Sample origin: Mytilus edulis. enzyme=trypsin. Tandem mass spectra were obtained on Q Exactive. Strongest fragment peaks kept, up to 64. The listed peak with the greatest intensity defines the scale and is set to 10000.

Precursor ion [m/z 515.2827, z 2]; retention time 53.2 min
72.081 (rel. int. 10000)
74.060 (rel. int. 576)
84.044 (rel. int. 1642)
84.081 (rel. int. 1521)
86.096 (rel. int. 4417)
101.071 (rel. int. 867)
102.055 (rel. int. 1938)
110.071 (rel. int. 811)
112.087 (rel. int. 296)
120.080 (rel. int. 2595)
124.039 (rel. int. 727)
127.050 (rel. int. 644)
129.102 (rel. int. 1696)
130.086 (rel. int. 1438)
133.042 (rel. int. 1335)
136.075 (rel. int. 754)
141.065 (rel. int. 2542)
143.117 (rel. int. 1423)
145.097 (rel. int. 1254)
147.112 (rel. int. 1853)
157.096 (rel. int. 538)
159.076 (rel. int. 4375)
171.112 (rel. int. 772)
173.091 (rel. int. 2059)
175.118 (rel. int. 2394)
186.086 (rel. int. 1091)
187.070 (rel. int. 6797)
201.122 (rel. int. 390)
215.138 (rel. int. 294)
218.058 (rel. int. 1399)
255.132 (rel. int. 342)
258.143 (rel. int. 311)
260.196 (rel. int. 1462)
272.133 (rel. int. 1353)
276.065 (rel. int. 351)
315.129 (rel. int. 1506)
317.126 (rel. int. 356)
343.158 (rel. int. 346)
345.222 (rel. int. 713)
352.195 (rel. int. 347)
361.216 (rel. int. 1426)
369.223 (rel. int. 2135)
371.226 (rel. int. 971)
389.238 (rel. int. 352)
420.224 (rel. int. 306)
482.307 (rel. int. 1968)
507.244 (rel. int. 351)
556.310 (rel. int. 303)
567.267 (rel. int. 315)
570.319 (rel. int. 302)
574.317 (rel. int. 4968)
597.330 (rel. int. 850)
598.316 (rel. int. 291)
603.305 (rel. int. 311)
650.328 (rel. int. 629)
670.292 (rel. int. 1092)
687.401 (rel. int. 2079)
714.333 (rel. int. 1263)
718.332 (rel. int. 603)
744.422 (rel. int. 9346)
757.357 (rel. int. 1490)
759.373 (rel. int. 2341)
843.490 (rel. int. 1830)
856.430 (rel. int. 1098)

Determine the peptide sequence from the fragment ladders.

Precursor m/z = 515.2827, charge = 2+, neutral mass = 1028.551 Da.

The y-ion series, read from the C-terminus, with a start of 19.018 (water plus a proton):
y1 147.112: +128.094 = K
y2 260.196: +113.084 = L/I
y3 389.238: +129.042 = E
y5 574.317: +185.079 = tentatively A + N, or G + Q, order unknown
y6 687.401: +113.084 = L/I
y7 744.422: +57.021 = G
y8 843.490: +99.068 = V
Gap between the last y ion and the whole peptide (MH+): 186.07 = tentatively W, or A + D, or E + G, order unknown

b series read N-terminus first; origin at a proton (1.007):
b? 187.070: +186.063 = tentatively W, or A + D, or E + G, order unknown
b? 343.158: +156.088 = tentatively R, or G + V, order unknown

These singly charged ions give only part of the sequence: <gap 186.063>VGL<gap 185.079>ELK. Mass does not tell L from I, so L stands for either.

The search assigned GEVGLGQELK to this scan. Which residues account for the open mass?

186.063 = GE (calculated 186.064)
185.079 = GQ (calculated 185.080)
Its calculated mass is 1028.550 Da, and the precursor gives 1028.551.

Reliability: secure
Explained peaks:
immonium V 72.081
y7 744.422
b2 187.070
y5 574.317
immonium L/I 86.096
a2 159.076
y6 687.401
immonium E 102.055
y1 147.112
y8 843.490
y1-18 129.102
immonium E-18 84.044
immonium K-17 84.081
internal-GQE 315.129
y2 260.196
y1-17 130.086
internal-GL-28 143.117
internal-GQ 186.086
y3-18 371.226
immonium Q 101.071
internal-GL 171.112
internal-VG 157.096
y3 389.238
b4 343.158
a3 258.143
y5-18 556.310